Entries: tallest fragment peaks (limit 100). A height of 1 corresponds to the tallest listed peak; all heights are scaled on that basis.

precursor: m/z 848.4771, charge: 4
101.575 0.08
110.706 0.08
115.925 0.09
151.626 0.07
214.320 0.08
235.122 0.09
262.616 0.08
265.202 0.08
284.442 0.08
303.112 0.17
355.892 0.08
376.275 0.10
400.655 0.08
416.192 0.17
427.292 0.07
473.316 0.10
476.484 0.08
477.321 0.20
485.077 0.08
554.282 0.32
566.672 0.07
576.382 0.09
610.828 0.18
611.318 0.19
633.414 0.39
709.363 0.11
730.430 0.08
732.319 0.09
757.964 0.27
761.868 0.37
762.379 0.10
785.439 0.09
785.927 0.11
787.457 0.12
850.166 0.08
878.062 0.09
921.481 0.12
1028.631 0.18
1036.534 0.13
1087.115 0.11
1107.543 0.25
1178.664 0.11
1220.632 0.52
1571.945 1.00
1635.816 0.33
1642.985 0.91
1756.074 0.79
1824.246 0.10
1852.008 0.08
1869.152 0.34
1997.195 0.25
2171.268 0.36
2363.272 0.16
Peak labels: y1 = 376.275, y2 = 477.321, y3 = 576.382, y4 = 633.414, y8 = 1028.631, y10++ = 757.964, y11 = 1571.945, y12 = 1642.985, y13 = 1756.074, y14 = 1869.152, y15 = 1997.195, y16 = 2171.268, b6 = 921.481, b7 = 1036.534, b8 = 1107.543, b8++ = 554.282, b9 = 1220.632, b9++ = 610.828, b11++ = 761.868, b12 = 1635.816, b17 = 2363.272, b2-H2O = 427.292, C[Propionamide]Q internal = 303.112, IC[Propionamide]Q internal = 416.192
Possible identities:
* SK[TMT6plex]EEAFDAIC[Propionamide]QLIAGK[TMT6plex]EPANIGVTK[TMT6plex]: 99%
Chemical formula: C142[13C]12H255N34[15N]3O45S
Share of listed intensity explained: 74%
Backbone bonds with an ion: 15 of 24
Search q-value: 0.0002
Protein match: Tubulin polymerization-promoting protein family member 3 (Tppp3, Q9CRB6)
Order not fixed by the main ion series: S1-F6, K16-E17, P18-I21

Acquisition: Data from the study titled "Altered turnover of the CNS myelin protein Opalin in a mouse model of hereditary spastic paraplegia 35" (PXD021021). The sample under study is from Mus musculus. Sample details: material: brain myelin; mixed conditions: wild type and FA2H knockout at 6, 13 and 17 months. Protein digestion was performed with trypsin. Instrument | LTQ Orbitrap Velos. Fragment peaks have been charge-reduced to 1+ wherever their charge could be determined.